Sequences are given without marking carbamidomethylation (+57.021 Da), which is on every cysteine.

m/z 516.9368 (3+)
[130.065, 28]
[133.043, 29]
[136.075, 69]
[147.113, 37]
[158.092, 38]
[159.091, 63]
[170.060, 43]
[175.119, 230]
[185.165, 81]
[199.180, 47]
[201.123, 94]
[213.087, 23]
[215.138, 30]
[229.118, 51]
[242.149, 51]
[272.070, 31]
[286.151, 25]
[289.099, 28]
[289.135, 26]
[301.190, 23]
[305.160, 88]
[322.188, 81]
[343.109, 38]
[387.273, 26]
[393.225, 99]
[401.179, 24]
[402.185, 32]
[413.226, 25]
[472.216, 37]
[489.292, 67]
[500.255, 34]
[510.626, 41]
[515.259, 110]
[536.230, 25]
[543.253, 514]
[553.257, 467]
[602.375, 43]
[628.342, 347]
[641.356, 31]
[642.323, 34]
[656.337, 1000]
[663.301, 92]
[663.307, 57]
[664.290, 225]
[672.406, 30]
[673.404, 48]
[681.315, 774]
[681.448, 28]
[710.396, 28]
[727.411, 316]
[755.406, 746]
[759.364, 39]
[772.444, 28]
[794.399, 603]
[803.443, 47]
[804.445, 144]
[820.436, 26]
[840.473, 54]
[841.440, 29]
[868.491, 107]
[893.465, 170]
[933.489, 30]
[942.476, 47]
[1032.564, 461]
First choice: ERDAAIVIQCAFR
Conf.: very high
Bond coverage: 11 of 12
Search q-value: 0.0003
Protein: Unconventional myosin-Vb (Myo5b, P21271)
Annotation: 133.04 = immonium C(cam); 158.09 = y1-NH3; 175.12 = y1; 242.15 = int IQ; 286.15 = b2; 289.10 = int QC; 305.16 = y2-NH3; 322.19 = y2; 393.23 = y3; 401.18 = b3; 402.19 = int IQC; 472.22 = b4; 515.26 = a5; 536.23 = y4-NH3; 543.25 = b5; 553.26 = y4; 628.34 = a6; 656.34 = b6; 664.29 = y5-NH3; 681.32 = y5; 727.41 = a7; 755.41 = b7; 794.40 = y6; 868.49 = b8; 893.47 = y7

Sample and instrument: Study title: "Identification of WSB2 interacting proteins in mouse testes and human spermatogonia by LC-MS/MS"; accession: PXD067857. The study covers Homo sapiens and Mus musculus. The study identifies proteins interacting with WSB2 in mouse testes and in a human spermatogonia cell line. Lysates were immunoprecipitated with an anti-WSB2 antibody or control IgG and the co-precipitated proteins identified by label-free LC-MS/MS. Sample conditions: material: testis lysate; treatment: anti-WSB2 pull-down. Digestion protease: trypsin. Spectra from Orbitrap Fusion Lumos. The software merged each recognised isotope cluster into one peak at charge 1.